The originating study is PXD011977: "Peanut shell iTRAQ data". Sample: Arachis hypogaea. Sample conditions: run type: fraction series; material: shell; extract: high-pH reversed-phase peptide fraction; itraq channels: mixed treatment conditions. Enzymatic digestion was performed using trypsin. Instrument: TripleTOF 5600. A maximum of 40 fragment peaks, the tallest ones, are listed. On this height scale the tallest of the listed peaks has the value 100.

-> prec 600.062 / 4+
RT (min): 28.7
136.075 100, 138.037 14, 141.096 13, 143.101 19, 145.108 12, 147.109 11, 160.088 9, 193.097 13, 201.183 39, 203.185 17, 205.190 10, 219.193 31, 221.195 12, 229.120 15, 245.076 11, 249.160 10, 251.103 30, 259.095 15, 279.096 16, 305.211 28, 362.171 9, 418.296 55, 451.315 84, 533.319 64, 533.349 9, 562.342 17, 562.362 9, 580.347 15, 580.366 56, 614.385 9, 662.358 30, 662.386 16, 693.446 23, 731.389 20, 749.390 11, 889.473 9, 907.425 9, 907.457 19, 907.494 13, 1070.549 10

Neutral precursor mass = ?
Computed: 2396.219 Da. Method: (m/z − 1.00728) × 4.

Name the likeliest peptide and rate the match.
- (+304.21)-LDESTGYIDYDQLEK(+304.21) 0.99

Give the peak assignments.
136.075 imm. Y
245.076 internal DE
251.103 internal DY-CO
279.096 internal DY
305.211 intact tag
418.296 b1
451.315 y1
533.319 b2
562.342 y2-H2O
580.366 y2
662.358 b3
693.446 y3
731.389 b4-H2O
749.390 b4
889.473 b6-H2O
907.457 b6
1070.549 b7

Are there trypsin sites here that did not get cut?
Zero missed sites.

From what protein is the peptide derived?
Serine hydroxymethyltransferase (Ahy_A07g036655, A0A445CGM8), residues 194 to 208.

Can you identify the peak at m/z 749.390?
For m/z 749.390, the assignment is b4: the first 4 residues (LDES), charge 1+.

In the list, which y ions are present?
y1, y2 and y3.